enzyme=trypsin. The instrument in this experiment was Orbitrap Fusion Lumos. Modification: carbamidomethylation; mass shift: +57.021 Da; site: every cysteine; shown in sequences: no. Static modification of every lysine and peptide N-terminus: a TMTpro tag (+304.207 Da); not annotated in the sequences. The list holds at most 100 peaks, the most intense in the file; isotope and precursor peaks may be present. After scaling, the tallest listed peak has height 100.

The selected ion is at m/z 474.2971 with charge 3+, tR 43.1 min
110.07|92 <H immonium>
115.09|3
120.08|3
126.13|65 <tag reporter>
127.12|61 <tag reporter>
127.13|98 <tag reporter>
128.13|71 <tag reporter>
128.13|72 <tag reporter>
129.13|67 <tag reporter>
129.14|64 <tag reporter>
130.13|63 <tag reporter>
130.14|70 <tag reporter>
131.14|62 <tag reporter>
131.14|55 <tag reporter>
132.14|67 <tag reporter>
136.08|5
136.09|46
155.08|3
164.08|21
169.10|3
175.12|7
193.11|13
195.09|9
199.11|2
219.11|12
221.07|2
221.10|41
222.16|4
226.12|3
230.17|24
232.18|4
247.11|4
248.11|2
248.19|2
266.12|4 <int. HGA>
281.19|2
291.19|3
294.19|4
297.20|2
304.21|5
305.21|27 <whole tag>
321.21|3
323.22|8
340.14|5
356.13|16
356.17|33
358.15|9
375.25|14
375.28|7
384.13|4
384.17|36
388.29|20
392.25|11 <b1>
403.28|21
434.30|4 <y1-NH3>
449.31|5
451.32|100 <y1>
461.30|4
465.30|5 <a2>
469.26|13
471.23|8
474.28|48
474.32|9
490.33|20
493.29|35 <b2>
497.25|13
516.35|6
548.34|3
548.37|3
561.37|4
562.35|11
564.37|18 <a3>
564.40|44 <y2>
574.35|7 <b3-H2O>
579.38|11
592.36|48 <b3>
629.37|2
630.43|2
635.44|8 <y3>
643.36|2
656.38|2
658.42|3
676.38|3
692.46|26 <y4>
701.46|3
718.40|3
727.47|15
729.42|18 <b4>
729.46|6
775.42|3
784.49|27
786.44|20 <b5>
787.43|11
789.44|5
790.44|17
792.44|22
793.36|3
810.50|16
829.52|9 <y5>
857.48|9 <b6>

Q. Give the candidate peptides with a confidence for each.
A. STVHGALK - 99%

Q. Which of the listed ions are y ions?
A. y1, y2, y3, y4 and y5.

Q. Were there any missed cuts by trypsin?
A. No missed sites.

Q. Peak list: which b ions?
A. b1, b2, b3, b4, b5 and b6.

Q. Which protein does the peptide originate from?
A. Wolframin (Wfs1, P56695), residues 869 to 876.